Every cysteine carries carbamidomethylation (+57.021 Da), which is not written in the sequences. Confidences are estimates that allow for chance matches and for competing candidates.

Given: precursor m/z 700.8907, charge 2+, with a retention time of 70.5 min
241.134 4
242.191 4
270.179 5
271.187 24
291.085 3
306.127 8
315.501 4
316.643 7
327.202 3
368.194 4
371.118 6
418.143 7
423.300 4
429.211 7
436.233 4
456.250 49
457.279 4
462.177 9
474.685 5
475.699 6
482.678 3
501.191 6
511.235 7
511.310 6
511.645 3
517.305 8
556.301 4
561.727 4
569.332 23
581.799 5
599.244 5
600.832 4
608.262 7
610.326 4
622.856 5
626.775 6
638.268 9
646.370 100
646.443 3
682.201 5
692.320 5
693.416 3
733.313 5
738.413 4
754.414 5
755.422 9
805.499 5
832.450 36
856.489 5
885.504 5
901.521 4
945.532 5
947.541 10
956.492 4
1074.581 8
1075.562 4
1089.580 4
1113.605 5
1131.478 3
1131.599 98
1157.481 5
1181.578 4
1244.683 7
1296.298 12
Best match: LRGELDIAKEEK, probability 0.85
Molecular formula: C60H105N17O21 | Precursor error: -0.2 ppm | Matched intensity: 35% | Bonds covered: 4 of 11 | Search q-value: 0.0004 | Source protein: WD repeat-containing protein 87 (WDR87, Q6ZQQ6) | Organism: Homo sapiens | Neutral mass: 1399.767 Da | Stretches of unproven order: L1-R2, D6-K12
Matched peaks:
ion	m/z
b(4)	456.250
b(5)	569.332
y(7)	832.450
y(8)	945.532
y(9)	1074.581
y(10)-H2O	1113.605
y(10)	1131.599

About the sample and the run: Species sampled: Homo sapiens. Recorded for this sample: strain: FreeStyle 293-F; material: cells; treatment: glucagon (1-29); dose: 1 µM; time: 10 min. The digestion used trypsin.